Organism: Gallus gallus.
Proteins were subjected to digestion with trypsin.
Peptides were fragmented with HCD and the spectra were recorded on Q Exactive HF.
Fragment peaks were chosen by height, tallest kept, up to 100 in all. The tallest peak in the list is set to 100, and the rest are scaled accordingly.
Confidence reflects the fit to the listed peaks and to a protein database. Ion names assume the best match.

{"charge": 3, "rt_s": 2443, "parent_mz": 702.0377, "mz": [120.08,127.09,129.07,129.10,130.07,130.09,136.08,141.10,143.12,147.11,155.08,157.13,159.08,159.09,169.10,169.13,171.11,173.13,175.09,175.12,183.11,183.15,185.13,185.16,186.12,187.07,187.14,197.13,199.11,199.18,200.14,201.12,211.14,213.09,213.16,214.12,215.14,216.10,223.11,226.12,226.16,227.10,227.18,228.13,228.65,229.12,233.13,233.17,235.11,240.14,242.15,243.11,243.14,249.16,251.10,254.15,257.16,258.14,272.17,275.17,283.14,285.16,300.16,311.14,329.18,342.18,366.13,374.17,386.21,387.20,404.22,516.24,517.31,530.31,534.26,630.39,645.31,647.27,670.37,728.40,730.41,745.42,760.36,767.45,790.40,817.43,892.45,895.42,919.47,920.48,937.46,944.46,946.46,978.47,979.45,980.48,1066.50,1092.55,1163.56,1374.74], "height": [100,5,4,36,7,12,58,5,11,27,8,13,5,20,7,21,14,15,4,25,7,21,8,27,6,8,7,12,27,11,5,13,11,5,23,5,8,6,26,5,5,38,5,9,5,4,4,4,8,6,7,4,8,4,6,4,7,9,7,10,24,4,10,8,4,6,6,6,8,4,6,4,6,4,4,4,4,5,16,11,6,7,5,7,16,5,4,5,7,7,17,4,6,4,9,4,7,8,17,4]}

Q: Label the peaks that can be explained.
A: [(147.11, "y1 +K"), (275.17, "y2 +Q"), (404.22, "y3 +E"), (790.40, "y7"), (937.46, "y8 +F"), (1066.50, "y9 +E"), (1163.56, "y10 +P"), (213.16, "b2 +LV"), (745.42, "b7"), (129.10, "y1-18"), (130.09, "y1-17"), (257.16, "y2-18"), (258.14, "y2-17"), (386.21, "y3-18"), (728.40, "b7-17"), (185.16, "a2"), (254.15, "int GPV"), (300.16, "int GEI"), (329.18, "int LNT"), (374.17, "int PEF"), (120.08, "Imm-F")]

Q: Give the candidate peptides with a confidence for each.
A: LVLNTFGPVPEFSGEIEQK
Confidence: 99%
Other contenders: none close

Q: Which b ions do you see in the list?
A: b2 and b7.

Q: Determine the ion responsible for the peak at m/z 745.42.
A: The ion observed at m/z 745.42 is b7. It represents the first 7 residues (LVLNTFG), charge 1+.